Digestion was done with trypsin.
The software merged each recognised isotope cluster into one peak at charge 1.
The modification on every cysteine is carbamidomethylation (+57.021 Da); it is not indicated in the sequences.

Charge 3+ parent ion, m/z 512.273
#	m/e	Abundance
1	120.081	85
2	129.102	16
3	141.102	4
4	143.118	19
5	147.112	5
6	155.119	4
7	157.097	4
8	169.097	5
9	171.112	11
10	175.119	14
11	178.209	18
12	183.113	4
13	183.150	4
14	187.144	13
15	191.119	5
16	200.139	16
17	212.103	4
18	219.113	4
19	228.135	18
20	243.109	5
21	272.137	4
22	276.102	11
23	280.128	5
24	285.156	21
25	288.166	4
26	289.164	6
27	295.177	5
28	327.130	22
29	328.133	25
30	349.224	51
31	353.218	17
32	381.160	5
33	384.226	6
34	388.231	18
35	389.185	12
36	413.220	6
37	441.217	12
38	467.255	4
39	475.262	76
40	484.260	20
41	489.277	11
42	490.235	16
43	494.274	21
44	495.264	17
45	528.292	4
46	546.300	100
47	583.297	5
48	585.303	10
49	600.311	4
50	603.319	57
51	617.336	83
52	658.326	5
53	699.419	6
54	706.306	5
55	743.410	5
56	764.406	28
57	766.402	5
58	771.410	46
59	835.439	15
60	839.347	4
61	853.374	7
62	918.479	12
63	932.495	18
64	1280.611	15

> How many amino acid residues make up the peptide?
Residues: 14.

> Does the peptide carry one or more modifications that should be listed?
Yes - oxidation on M3.

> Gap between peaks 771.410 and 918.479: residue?
Peak-to-peak difference 147.069; matches phenylalanine (F), residue mass 147.068.

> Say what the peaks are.
175.119 [y1]; 289.164 [y2]; 388.231 [y3]; 475.262 [y4]; 546.300 [y5]; 617.336 [y6]; 764.406 [y7]; 835.439 [y8]; 932.495 [y9]; 490.235 [b4]; 603.319 [b5]; 771.410 [b7]; 918.479 [b8]; 272.137 [y2-17]; 528.292 [y5-18]; 600.311 [y6-17]; 585.303 [b5-18]; 187.144 [a2]; 743.410 [a7]; 141.102 [int(PA-28)]; 169.097 [int(PA)]; 191.119 [int(AF-28)]; 219.113 [int(AF)]; 276.102 [int(M[Oxidation]Q)]; 389.185 [int(LM[Oxidation]Q)]; 120.081 [immonium F]

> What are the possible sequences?
TLM[Oxidation]QLPAFAASVNR - 99%

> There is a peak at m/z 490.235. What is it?
The peak at m/z 490.235 is b4: the first 4 residues (TLMQ), charge 1+.